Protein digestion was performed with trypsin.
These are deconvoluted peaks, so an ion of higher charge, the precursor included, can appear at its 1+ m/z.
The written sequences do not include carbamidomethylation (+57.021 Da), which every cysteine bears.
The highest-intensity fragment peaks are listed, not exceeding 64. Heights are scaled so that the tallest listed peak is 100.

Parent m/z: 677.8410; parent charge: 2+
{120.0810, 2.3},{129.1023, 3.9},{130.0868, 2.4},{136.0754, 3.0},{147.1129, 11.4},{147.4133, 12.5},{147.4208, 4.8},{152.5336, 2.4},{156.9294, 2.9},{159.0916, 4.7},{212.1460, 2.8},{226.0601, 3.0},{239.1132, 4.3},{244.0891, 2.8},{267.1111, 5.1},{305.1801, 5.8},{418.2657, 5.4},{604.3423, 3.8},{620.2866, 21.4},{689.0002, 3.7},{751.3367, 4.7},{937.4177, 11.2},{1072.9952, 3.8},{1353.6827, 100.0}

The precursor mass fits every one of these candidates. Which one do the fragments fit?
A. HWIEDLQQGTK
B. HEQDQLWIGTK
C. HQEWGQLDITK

HEQDQLWIGTK, labeled B. How many b and y ions does each candidate match? 2 for A, 7 for B and 1 for C.

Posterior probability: 99%
What each peak is: y1-H2O = 129.1023 | y1-NH3 = 130.0868 | y1 = 147.1129 | immonium W = 159.0916 | a2 = 239.1132 | b2 = 267.1111 | y3 = 305.1801 | y4 = 418.2657 | y5 = 604.3423 | b6 = 751.3367 | b7 = 937.4177